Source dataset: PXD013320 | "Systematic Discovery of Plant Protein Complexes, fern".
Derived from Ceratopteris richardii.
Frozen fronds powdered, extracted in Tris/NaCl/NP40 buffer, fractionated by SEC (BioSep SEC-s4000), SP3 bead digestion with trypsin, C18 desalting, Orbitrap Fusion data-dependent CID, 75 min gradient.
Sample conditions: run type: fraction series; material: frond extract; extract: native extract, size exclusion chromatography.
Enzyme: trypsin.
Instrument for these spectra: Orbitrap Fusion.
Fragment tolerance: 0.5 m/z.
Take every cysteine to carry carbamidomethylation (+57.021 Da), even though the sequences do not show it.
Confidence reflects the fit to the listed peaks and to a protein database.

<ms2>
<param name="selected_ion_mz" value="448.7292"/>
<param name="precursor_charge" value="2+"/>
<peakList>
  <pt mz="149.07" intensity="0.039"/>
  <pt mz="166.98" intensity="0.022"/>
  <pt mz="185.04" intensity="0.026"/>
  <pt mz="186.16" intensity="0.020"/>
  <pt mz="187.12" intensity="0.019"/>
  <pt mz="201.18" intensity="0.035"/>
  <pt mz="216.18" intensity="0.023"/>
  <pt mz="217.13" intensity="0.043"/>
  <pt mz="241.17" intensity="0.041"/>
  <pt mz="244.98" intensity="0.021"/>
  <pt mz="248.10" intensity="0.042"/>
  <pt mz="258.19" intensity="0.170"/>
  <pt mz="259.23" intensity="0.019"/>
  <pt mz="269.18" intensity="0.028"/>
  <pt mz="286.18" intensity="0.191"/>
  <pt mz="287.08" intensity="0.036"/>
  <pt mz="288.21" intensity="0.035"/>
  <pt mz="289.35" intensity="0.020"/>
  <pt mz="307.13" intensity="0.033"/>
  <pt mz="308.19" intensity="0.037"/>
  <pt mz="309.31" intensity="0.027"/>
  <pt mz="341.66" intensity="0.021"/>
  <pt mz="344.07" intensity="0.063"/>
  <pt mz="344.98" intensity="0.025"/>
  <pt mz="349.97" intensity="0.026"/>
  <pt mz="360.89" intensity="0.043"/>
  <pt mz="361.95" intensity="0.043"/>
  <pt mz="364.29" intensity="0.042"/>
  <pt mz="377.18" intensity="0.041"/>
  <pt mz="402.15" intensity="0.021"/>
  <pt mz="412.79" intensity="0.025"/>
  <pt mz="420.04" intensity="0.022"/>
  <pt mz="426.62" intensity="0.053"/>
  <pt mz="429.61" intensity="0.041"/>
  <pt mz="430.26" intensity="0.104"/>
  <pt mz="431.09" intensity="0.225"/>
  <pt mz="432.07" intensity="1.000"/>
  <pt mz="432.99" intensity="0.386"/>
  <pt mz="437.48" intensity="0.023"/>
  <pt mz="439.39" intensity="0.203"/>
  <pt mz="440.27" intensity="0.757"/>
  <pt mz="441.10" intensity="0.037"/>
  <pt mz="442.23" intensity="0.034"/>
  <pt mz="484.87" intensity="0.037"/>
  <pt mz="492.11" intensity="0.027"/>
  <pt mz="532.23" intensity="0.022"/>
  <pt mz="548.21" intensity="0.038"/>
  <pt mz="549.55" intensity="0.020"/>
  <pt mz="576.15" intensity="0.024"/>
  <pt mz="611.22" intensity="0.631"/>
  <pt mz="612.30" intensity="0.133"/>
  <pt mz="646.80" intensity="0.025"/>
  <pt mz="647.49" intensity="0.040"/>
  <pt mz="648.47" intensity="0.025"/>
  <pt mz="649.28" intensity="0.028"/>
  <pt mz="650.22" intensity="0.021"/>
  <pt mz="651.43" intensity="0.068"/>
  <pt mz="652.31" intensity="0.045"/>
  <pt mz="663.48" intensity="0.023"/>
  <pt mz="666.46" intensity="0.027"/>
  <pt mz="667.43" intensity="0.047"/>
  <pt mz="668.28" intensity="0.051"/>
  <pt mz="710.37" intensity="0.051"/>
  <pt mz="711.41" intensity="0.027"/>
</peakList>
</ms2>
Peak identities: 248.10 (y2); 377.18 (y3); 611.22 (y5); 710.37 (y6); 286.18 (b2); 649.28 (b5); 258.19 (a2); 612.30 (y5 M+1); 711.41 (y6 M+1)
ID: WVFSETK [0.90]
Modifications: none; Calculated monoisotopic mass: 895.4440 Da; Share of listed intensity explained: 24%; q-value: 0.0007; Source protein: Adenosylhomocysteinase (KP509_26G038900, A0A8T2RL78); Species: Ceratopteris richardii; Precursor neutral mass: 895.444 Da; Order taken from the database: F3-S4, T6-K7